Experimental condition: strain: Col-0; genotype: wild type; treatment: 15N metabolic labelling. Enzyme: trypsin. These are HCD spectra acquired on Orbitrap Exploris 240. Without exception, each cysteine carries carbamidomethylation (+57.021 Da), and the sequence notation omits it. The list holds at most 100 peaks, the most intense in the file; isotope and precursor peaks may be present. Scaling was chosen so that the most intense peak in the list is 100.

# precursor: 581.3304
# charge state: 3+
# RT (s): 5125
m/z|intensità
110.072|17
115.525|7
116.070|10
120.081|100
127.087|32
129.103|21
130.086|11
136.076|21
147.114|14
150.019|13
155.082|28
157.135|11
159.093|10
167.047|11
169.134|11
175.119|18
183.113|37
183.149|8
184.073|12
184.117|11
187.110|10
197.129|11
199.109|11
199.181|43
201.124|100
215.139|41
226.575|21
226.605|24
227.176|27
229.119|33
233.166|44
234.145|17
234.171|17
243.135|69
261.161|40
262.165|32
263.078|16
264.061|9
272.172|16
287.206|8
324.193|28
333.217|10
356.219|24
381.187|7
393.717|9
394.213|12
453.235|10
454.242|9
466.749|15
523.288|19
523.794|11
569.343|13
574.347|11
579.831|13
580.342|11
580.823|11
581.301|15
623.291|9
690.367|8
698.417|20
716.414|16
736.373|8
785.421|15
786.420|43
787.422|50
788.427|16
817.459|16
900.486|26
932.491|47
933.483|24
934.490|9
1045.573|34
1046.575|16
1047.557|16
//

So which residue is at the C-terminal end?
Lysine [K].

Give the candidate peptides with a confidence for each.
#1 EVLELLLDTFHVVSK, 99%

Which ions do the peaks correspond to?
* 110.072 = imm(H)
* 120.081 = imm(F)
* 129.103 = y(1)-H2O
* 130.086 = y(1)-NH3
* 147.114 = y(1)
* 201.124 = a(2)
* 229.119 = b(2)
* 234.145 = y(2)
* 324.193 = b(3)-H2O
* 333.217 = y(3)
* 356.219 = int. LEL
* 453.235 = b(4)-H2O
* 466.749 = y(8)^2+
* 523.288 = y(9)^2+
* 523.794 = y(9)^2+ iso1
* 569.343 = y(5)
* 716.414 = y(6)
* 817.459 = y(7)
* 932.491 = y(8)
* 1045.573 = y(9)
* 1046.575 = y(9) iso1